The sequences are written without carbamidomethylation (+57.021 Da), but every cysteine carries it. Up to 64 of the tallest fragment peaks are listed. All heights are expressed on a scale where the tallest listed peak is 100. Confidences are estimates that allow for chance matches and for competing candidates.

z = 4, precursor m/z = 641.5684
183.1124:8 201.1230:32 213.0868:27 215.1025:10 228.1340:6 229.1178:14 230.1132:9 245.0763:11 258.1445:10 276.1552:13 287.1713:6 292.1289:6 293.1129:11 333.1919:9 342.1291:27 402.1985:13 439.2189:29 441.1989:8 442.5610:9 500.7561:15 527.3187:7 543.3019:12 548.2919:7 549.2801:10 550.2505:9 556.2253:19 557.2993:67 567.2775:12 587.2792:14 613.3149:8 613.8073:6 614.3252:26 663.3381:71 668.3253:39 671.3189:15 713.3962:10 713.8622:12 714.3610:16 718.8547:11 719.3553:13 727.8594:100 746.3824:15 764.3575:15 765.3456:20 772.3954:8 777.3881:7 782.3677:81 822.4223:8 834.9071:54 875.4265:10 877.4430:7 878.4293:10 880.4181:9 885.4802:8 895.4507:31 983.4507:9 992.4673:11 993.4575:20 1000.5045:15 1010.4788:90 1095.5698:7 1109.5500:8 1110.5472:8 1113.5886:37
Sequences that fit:
#1 TGKDGQGKIDLPDEVDLNTQYEK: 99%
PTMs: none
Explained intensity: 85%
From protein: Chitin synthase (CTHT_0062640, G0SE66)
Residues: 757-779
Order not shown by the fragments: T1-K3, G7-K8, P12-D13, E22-K23
Peak annotations: y2 (276.1552), y3 (439.2189), y4 (567.2775), y5 (668.3253), y6 (782.3677), y7 (895.4507), y8 (1010.4788), y9 (1109.5500), b3 (287.1713), b4 (402.1985), b5^2 (230.1132), b6 (587.2792), b8 (772.3954), b9 (885.4802), b10 (1000.5045), b10^2 (500.7561), b11 (1113.5886), b11^2 (557.2993), b13^2 (663.3381), b13^3 (442.5610), b14^2 (727.8594), b15^2 (777.3881), b16^2 (834.9071), y2-H2O (258.1445), y4-NH3 (550.2505), y6-H2O (764.3575), y6-NH3 (765.3456), y7-H2O (877.4430), y7-NH3 (878.4293), y8-H2O (992.4673), y8-NH3 (993.4575), b11-H2O (1095.5698), b11-H2O^2 (548.2919), b14-H2O^2 (718.8547), int. ID-CO (201.1230), int. PD (213.0868), int. VD (215.1025), int. LN (228.1340), int. ID (229.1178), int. DE (245.0763), int. QY (292.1289), int. YE (293.1129), int. PDE (342.1291), int. DLPD (441.1989), int. PDEVD (556.2253), b14-H2O^2 iso1 (719.3553), y9 iso1 (1110.5472)

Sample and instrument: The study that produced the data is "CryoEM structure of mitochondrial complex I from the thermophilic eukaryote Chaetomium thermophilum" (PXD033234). Source species: Thermochaetoides thermophila. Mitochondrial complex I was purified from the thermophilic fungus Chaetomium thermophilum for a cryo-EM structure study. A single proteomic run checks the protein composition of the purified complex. Conditions of this sample: material: purified mitochondrial complex I. Enzyme: trypsin. The peptide ions were fragmented by HCD; the mass spectrometer was Orbitrap Fusion Lumos.